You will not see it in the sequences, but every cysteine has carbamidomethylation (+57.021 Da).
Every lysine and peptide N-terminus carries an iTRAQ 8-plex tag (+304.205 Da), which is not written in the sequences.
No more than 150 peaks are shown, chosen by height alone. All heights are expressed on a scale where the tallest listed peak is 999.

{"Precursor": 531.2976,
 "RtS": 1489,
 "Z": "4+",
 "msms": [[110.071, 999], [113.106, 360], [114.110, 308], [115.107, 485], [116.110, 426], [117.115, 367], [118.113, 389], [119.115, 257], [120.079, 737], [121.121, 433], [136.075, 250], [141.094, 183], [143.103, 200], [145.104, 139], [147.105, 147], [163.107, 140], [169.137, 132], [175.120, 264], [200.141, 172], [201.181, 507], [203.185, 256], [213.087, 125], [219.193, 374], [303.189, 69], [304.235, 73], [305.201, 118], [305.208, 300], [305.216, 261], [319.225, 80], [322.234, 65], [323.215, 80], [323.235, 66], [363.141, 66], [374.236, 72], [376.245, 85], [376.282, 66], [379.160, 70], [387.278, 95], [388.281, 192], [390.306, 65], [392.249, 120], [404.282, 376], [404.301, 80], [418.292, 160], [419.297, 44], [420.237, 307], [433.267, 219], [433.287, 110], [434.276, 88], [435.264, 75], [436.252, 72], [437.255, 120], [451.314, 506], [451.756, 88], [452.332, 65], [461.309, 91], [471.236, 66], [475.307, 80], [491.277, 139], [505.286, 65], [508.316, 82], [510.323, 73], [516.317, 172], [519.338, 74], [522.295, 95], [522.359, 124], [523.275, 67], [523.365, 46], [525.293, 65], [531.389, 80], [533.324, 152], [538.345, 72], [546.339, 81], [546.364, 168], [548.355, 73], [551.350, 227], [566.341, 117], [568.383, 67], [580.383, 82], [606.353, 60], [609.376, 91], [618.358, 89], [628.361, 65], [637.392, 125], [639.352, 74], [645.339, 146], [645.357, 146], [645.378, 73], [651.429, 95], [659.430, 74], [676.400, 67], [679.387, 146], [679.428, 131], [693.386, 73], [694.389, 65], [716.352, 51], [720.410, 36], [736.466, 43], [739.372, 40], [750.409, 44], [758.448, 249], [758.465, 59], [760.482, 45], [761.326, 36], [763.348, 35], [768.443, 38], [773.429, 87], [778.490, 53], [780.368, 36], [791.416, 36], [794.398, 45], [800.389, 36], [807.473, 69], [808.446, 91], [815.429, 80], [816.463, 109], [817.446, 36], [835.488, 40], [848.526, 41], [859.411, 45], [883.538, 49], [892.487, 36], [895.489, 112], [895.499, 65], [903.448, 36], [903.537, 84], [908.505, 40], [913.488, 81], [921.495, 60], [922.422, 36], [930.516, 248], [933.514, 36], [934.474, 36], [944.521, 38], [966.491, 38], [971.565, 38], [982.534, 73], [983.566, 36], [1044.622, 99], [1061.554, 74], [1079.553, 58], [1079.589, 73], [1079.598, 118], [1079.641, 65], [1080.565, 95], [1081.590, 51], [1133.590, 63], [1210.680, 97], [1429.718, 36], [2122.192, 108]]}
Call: VFQHNIPSHLEEVLR [firm]
PTMs: only the fixed ones
Elemental formula: C89[13C]7H152N27[15N]O26
Calculated monoisotopic mass: 2121.1638 Da
Matched intensity: 35%
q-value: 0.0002
Peak identities:
110.071,immonium H
115.107,reporter ion
121.121,reporter ion
116.110,reporter ion
118.113,reporter ion
404.282,b1
117.115,reporter ion
113.106,reporter ion
114.110,reporter ion
175.120,y1
305.216,cleaved tag
119.115,reporter ion
758.448,y6
930.516,b5
551.350,b2
516.317,y4
645.357,y5
645.339,y11-NH3++
816.463,b4
522.295,b6++
387.278,y3
913.488,b5-NH3
982.534,y8
1079.589,y9
376.282,a1
895.499,y7

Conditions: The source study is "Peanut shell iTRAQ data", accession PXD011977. organism=Arachis hypogaea. Digestion enzyme: trypsin. Spectra from TripleTOF 5600.